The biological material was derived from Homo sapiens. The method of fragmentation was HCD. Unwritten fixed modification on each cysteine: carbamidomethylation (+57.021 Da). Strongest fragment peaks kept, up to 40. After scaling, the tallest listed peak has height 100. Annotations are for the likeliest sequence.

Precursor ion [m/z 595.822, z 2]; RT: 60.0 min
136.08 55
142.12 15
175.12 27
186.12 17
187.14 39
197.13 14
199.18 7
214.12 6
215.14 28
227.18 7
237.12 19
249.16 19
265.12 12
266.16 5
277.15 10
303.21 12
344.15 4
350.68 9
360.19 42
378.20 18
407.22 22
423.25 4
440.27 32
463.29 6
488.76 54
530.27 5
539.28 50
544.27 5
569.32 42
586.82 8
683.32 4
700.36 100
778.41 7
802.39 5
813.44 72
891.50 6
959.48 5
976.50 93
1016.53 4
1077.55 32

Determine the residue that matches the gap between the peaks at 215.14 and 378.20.
Delta = 163.06; match: tyrosine (Y) (residue mass 163.06).

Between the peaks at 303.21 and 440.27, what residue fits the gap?
With a residue mass of 137.06, histidine (H) matches the gap of 137.06.

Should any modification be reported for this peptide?
None to report.

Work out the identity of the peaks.
- y1 +R, 175.12
- y2 +K, 303.21
- y3 +H, 440.27
- y4 +E, 569.32
- y5 +M, 700.36
- y5 2+, 350.68
- y6 +L, 813.44
- y6 2+, 407.22
- y7 +Y, 976.50
- y7 2+, 488.76
- y8 +T, 1077.55
- y8 2+, 539.28
- b2 +IT, 215.14
- b3 +Y, 378.20
- b8, 1016.53
- y3-NH3, 423.25
- y5-NH3, 683.32
- y7-NH3, 959.48
- y8-H2O 2+, 530.27
- b2-H2O, 197.13
- b3-H2O, 360.19
- a2, 187.14
- parent-H2O 2+, 586.82
- int TY-CO, 237.12
- int YL-CO, 249.16
- int TY, 265.12
- int HK, 266.16
- int YL, 277.15
- immonium Y, 136.08

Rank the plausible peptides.
ITYLMEHKR (secure, 99%)